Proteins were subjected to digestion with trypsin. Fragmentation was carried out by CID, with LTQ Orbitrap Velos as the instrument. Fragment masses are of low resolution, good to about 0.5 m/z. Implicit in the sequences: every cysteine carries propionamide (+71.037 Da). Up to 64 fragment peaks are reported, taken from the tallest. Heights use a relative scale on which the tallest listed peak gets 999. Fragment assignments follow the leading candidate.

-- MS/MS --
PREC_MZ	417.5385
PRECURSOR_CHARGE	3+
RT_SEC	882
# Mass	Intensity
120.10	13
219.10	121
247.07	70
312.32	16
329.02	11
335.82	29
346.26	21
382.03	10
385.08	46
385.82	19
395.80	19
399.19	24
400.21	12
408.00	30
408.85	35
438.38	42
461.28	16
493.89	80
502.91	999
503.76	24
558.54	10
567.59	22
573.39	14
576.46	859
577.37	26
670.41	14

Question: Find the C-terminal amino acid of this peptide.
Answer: It is lysine (K).

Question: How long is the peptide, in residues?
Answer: Its length is 10 residues.

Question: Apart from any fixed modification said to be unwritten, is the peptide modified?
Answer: No, none.

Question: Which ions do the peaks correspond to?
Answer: 346.26 y3, 438.38 y7 2+, 502.91 y8 2+, 335.82 y8 3+, 576.46 y9 2+, 247.07 b2, 493.89 y8-H2O 2+, 219.10 a2

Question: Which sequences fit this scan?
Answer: VFEREEDAQK 99%

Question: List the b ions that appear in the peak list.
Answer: b2.

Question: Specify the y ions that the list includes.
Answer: y3, y7, y8 and y9.

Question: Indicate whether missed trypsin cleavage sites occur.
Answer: 1 left uncut: after R4.